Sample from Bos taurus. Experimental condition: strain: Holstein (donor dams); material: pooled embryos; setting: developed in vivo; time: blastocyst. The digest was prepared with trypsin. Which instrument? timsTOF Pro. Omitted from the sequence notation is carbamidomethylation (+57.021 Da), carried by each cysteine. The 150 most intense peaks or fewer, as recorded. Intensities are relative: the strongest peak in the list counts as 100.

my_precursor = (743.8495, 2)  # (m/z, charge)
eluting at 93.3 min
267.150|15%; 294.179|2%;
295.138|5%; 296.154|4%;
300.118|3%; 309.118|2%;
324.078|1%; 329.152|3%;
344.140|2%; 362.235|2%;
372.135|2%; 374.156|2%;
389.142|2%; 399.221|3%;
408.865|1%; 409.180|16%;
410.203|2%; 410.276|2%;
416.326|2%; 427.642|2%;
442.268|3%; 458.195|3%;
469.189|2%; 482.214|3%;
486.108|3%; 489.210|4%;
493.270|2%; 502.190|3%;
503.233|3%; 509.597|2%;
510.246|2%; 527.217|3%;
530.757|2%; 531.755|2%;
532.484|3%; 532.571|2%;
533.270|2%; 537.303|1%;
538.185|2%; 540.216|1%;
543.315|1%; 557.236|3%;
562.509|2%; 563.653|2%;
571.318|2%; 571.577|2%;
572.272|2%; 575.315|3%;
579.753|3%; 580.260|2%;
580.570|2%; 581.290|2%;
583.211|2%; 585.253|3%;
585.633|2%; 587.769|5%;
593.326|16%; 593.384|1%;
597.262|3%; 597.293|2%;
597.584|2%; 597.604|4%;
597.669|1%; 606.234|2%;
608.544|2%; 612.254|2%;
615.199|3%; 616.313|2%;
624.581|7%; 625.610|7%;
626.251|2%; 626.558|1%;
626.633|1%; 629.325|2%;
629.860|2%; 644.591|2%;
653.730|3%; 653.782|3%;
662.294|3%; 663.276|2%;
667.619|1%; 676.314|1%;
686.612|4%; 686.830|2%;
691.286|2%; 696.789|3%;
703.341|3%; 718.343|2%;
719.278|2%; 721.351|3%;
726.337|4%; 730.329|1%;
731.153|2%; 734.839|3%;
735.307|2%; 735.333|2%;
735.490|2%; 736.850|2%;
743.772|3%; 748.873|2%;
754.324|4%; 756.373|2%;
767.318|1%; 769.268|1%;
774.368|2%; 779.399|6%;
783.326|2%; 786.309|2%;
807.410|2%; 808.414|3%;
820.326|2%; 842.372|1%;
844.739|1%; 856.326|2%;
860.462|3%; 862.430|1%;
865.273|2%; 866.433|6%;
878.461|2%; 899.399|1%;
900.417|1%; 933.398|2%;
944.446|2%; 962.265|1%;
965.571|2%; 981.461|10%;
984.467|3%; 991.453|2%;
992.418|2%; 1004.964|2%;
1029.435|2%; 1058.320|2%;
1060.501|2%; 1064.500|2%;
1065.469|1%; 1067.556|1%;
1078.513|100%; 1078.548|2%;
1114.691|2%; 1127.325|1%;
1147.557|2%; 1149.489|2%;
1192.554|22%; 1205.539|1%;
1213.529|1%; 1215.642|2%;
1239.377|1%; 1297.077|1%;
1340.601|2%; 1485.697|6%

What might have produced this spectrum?
FFNPDSWADLFK
P(correct): 99%
Other candidates: n/a

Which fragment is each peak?
294.18 → y2
593.33 → y5
779.40 → y6
866.43 → y7
981.46 → y8
1078.51 → y9
1192.55 → y10
295.14 → b2
409.18 → b3
1340.60 → b11
575.32 → y5-H2O
1060.50 → y9-H2O
530.76 → y9-H2O^2+
587.77 → y10-H2O^2+
489.21 → b4-NH3
267.15 → a2
734.84 → precursor-H2O^2+
300.12 → int. PDS
389.14 → int. DSW

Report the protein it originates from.
Tissue alpha-L-fucosidase (FUCA1, Q2KIM0), residues 117 to 128.